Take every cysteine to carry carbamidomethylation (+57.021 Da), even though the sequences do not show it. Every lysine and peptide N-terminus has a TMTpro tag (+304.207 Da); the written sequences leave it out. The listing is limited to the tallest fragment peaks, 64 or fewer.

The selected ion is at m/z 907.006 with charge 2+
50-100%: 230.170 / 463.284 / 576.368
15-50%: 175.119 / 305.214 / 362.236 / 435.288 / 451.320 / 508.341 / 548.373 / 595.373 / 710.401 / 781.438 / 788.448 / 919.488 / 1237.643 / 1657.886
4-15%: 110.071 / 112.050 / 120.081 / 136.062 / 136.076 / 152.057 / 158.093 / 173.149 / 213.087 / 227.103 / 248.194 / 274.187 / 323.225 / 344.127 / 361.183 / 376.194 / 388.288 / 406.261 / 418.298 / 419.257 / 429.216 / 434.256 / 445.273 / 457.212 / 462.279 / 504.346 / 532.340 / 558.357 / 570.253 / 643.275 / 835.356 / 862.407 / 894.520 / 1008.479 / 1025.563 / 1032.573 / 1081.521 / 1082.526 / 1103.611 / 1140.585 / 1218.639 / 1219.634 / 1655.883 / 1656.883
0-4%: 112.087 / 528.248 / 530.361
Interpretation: GTIPDMIADSGK
Certainty: high
Intensity explained: 65%
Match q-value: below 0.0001
Protein match: NEDD8-activating enzyme E1 regulatory subunit (NAE1, Q13564)
Residues: 327-338
Precursor neutral mass: 1811.997 Da
Labelled peaks: 213.087 [int. PD] | 305.214 [cleaved tag] | 344.127 [int. PDM] | 362.236 [b1] | 435.288 [a2] | 445.273 [b2-H2O] | 451.320 [y1] | 457.212 [int. IPDM] | 463.284 [b2] | 508.341 [y2] | 528.248 [int. PDMIA] | 548.373 [a3] | 558.357 [b3-H2O] | 576.368 [b3] | 595.373 [y3] | 643.275 [int. PDMIAD] | 710.401 [y4] | 781.438 [y5] | 788.448 [b5] | 894.520 [y6] | 919.488 [b6] | 1025.563 [y7] | 1032.573 [b7] | 1103.611 [b8] | 1140.585 [y8] | 1218.639 [b9] | 1219.634 [y9-H2O] | 1237.643 [y9]

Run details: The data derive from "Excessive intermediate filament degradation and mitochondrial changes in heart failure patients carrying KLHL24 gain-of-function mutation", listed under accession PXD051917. Sample species: Homo sapiens. The protease here was trypsin. Mass spectrometer Orbitrap Exploris 480, fragmentation HCD.